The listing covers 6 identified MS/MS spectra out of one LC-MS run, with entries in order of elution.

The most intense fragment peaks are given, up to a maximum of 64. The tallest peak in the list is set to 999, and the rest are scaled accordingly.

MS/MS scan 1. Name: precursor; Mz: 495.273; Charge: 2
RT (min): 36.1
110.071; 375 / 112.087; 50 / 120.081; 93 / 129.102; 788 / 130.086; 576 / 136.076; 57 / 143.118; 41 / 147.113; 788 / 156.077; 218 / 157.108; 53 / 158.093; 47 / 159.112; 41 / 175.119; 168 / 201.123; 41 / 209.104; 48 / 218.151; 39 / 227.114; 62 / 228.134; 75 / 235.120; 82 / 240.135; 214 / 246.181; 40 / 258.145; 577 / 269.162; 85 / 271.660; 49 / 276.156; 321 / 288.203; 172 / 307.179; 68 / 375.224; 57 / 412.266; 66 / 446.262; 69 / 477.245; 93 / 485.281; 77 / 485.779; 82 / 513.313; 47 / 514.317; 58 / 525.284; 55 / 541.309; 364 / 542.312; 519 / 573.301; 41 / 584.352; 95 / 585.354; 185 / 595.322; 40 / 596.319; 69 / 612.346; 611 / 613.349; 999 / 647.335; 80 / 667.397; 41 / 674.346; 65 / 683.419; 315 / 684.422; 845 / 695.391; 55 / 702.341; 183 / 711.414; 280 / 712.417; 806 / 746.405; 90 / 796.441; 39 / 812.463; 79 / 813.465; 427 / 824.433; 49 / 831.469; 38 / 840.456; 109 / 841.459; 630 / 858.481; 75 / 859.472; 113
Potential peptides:
1. SRVTEELR	probable
Calculated mass: 988.5302 Da
Intensity explained: 8%
Fragment assignments:
R-NH3 immonium: 112.087
y1-H2O: 157.108
y1-NH3: 158.093
y1: 175.119
b2-NH3: 227.114
y2: 288.203
b5: 573.301
y5: 647.335
a6: 674.346
b6: 702.341
y6: 746.405
Another precursor seems to contribute: RAAIEAVEK [z=2] - y1 147.113, y2 276.156, y3 375.224, b4 412.266, y4 446.262, b5 541.309, b6 612.346, b7 711.414, b8 840.456

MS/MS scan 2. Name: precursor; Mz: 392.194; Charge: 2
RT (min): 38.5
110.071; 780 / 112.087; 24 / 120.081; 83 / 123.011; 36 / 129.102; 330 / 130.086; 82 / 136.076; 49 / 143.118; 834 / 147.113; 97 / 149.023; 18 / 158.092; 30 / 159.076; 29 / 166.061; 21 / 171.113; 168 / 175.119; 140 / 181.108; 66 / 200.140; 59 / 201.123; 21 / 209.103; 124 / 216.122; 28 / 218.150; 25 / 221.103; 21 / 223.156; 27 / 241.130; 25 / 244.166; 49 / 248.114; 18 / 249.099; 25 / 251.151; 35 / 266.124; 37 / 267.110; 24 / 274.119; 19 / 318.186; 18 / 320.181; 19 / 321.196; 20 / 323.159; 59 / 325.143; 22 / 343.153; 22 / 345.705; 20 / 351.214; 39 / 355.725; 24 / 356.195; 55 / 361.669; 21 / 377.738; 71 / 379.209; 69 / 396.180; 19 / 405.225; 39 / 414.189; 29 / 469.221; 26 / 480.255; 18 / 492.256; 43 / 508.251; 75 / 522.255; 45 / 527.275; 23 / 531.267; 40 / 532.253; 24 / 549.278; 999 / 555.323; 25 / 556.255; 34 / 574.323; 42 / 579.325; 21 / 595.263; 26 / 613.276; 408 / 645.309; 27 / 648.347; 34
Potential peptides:
1. AVGSFM(ox)R	confident
Calculated mass: 782.3745 Da
Intensity explained: 51%
Fragment assignments:
R-NH3 immonium: 112.087
F immonium: 120.081
a2: 143.118
y1-NH3: 158.092
b2: 171.113
y1: 175.119
a3: 200.140
y3-CH4SO: 405.225
y3: 469.221
y4-CH4SO: 492.256
y5-CH4SO: 549.278
y4: 556.255
y5-H2O: 595.263
y5: 613.276
y6-CH4SO: 648.347

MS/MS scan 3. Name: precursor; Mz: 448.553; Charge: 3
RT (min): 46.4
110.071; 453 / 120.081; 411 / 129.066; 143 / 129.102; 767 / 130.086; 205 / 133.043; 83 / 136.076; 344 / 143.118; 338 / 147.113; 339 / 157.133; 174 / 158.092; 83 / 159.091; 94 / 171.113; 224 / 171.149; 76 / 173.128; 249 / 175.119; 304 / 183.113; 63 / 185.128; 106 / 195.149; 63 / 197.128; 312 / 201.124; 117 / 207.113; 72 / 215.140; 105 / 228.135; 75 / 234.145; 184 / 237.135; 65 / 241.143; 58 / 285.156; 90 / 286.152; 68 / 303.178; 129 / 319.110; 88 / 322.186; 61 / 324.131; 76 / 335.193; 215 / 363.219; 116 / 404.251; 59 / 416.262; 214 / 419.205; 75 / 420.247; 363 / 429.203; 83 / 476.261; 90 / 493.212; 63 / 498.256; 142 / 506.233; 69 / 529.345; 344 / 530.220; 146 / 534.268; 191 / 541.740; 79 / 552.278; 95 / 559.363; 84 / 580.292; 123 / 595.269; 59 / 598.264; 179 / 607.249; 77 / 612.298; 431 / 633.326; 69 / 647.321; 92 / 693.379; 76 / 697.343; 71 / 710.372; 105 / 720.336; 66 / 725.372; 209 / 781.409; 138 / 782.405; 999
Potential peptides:
1. KTVC(cam)TGVEM(ox)FR	probable
Calculated mass: 1342.6373 Da
Intensity explained: 14%
Fragment assignments:
F immonium: 120.081
C(cam) immonium: 133.043
y1-NH3: 158.092
y1: 175.119
y2: 322.186
y7-H2O++: 419.205
y4-CH4SO: 534.268
y4: 598.264
b6: 647.321
y5: 697.343

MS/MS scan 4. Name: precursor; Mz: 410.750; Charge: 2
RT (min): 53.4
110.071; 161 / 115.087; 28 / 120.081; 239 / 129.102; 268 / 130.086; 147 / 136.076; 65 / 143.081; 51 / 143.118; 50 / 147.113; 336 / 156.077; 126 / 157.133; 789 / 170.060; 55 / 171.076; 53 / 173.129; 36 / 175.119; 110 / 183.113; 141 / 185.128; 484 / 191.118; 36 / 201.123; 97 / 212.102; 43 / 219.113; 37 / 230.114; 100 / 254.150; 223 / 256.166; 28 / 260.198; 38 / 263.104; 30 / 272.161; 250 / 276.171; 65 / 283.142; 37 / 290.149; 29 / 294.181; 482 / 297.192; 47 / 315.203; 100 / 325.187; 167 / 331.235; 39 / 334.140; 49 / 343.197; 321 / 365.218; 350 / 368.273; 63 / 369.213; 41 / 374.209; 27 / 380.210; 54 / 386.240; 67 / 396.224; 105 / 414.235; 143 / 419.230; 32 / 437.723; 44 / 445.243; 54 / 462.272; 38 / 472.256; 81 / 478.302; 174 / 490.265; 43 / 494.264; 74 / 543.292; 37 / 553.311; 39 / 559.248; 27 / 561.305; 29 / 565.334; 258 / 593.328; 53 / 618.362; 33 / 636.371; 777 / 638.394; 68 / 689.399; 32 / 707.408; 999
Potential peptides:
1. IAASLAFK	confident
Calculated mass: 819.4854 Da
Intensity explained: 78%
Fragment assignments:
int AA-CO: 115.087
F immonium: 120.081
y1-H2O: 129.102
y1-NH3: 130.086
int AA: 143.081
y1: 147.113
a2: 157.133
int SL-CO: 173.129
int SL-H2O: 183.113
b2: 185.128
int AF-CO: 191.118
int SL: 201.123
int AAS-H2O: 212.102
int AF: 219.113
int AAS: 230.114
int ASL-H2O: 254.150
b3: 256.166
int ASL: 272.161
y2-H2O: 276.171
y2: 294.181
a4: 315.203
b4-H2O: 325.187
b4: 343.197
y3: 365.218
int SLAF: 419.230
y4: 478.302
y5: 565.334
y6-H2O: 618.362
y6: 636.371
y7-H2O: 689.399
y7: 707.408

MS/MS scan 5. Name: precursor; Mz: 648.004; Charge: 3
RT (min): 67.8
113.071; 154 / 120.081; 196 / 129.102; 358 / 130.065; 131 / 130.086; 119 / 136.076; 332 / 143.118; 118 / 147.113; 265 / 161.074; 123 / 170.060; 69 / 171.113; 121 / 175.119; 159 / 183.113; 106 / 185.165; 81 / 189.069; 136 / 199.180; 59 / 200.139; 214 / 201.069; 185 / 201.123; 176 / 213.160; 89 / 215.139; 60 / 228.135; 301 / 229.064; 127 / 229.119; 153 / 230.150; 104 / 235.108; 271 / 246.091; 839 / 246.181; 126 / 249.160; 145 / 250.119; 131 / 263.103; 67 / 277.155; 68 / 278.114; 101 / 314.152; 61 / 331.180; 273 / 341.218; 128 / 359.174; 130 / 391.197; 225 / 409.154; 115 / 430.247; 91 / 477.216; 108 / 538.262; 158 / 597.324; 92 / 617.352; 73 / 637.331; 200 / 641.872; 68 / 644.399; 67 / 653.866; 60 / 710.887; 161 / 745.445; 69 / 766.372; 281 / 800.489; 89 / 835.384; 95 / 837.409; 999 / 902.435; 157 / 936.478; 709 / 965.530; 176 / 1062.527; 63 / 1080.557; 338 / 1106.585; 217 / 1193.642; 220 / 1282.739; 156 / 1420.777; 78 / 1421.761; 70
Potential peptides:
1. MNYINLIDGYKEEIVK	confident
Calculated mass: 1940.9918 Da
Intensity explained: 32%
Fragment assignments:
y1-H2O: 129.102
y1-NH3: 130.086
Y immonium: 136.076
y1: 147.113
b2-NH3: 229.064
b2: 246.091
y2: 246.181
int INL: 341.218
b3: 409.154
y10++: 597.324
y5: 617.352
y11++: 653.866
y12++: 710.887
y6: 745.445
y8: 965.530
y9: 1080.557
y10: 1193.642
y12: 1420.777
Another precursor seems to contribute: GMGLVAEVFSER [z=2] - y1 175.119, b2 189.069, b4 359.174, y3 391.197, y4 538.262, y5 637.331, y6 766.372, y7 837.409, y8 936.478, y10 1106.585

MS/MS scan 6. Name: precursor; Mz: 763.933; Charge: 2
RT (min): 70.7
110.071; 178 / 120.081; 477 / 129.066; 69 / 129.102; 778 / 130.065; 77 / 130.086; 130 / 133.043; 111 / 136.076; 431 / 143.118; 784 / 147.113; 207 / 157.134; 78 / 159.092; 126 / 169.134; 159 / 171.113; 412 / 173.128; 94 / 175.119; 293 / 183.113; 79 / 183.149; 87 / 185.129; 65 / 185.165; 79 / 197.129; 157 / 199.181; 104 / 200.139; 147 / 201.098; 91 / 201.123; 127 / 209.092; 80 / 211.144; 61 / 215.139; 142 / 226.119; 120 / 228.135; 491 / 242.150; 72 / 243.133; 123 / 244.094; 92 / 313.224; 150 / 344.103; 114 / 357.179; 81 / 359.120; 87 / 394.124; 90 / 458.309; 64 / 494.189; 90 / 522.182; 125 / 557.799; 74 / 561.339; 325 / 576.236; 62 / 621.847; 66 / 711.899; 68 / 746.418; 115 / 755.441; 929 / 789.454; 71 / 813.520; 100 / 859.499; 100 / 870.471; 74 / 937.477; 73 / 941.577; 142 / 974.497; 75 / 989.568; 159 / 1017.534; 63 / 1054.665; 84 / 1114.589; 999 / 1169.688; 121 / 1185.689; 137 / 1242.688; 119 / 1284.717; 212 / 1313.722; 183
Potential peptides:
1. NKDDLQEVIALLR	probable
Calculated mass: 1525.8464 Da
Intensity explained: 9%
Fragment assignments:
y1: 175.119
b2-NH3: 226.119
y7: 813.520
y8: 941.577
y9: 1054.665
y10: 1169.688
y11: 1284.717

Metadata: Cleaved with trypsin. Data were collected with HCD fragmentation on Orbitrap Exploris 480.